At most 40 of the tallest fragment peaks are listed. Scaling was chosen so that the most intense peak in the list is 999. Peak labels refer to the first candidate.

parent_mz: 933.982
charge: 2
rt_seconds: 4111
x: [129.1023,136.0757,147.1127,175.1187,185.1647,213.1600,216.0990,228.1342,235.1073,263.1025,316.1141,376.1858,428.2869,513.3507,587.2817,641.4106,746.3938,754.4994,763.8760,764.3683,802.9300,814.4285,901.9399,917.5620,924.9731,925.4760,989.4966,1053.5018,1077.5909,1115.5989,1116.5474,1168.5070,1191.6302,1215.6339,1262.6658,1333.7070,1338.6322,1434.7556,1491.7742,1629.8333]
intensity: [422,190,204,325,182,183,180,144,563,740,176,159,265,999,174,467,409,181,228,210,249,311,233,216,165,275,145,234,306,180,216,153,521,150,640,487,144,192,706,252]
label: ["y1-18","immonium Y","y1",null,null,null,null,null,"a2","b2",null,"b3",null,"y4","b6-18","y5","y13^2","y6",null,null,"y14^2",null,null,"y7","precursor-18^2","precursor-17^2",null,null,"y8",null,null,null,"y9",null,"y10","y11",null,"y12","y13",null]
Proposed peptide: DFIGTAANC[Carbamidomethyl]YIQPLRK
Estimated probability: 99%
Modified residues: carbamidomethylation on C9; Formula: C83H131N23O24S; Calculated monoisotopic mass: 1865.9458 Da; Share of listed intensity explained: 68%; Bond coverage: 12 of 15; Order not shown by the fragments: D1-F2, P13-R15

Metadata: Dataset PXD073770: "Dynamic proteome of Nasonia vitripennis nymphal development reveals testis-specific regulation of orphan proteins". Source species: Nasonia vitripennis. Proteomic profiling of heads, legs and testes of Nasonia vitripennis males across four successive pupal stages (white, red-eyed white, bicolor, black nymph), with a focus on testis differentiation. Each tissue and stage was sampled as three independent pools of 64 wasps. Digest: trypsin. Tandem mass spectra were obtained on Q Exactive HF.